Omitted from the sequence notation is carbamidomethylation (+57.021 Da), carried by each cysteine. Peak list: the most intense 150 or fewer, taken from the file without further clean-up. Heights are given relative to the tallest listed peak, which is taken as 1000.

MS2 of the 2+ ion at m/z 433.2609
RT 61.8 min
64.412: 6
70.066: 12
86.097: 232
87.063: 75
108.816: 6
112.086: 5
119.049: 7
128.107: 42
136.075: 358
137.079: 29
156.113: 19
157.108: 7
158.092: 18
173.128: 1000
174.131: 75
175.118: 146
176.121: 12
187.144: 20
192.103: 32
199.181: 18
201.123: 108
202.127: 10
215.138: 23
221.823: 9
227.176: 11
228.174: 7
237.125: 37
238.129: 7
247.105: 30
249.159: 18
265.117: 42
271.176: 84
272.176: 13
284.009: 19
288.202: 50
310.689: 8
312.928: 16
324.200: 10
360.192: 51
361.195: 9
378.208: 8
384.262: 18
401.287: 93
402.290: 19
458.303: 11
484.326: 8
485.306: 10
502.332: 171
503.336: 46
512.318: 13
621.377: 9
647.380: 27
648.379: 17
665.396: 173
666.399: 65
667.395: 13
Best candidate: SLYTIIR [0.99]
Chemical formula: C40H68N10O11; Monoisotopic mass: 864.5069 Da; Intensity explained: 88%; Bonds covered: 5 of 6; From protein: Small ribosomal subunit protein uS10 (rpsJ, Q04MN7); Protein positions: 47-53; Species: Streptococcus pneumoniae; Order not fixed by the main ion series: S1-L2
Annotated peaks:
  173.128 a2
  136.075 imm. Y
  86.097 imm. L/I
  665.396 y5
  502.332 y4
  175.118 y1
  201.123 b2
  401.287 y3
  271.176 y2-17
  174.131 a2 M+1
  666.399 y5 M+1
  288.202 y2
  503.336 y4 M+1
  265.117 YT internal
  237.125 YT-28 internal
  247.105 YT-18 internal
  137.079 imm. Y M+1
  647.380 y5-18
  215.138 TI internal
  187.144 TI-28 internal
  402.290 y3 M+1
  199.181 II-28 internal
  384.262 y3-17
  158.092 y1-17
  648.379 y5-18 M+1
  272.176 y2-17 M+1
  176.121 y1 M+1
  227.176 II internal
  202.127 b2 M+1
  324.200 y5-18^2+
  485.306 y4-17
  484.326 y4-18
  157.108 y1-18
  238.129 YT-28 internal M+1
  112.086 imm. R-17

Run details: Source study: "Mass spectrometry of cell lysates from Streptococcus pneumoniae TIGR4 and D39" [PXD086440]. Species in the dataset: Streptococcus pneumoniae TIGR4 and Streptococcus pneumoniae D39. Experimental condition: strain: D39; genotype: wild type; material: cell lysate; extract: size-exclusion fractions 4-5, >10 kDa, SDS-PAGE band. Protein cleavage by trypsin. The peptides were measured on Q Exactive HF.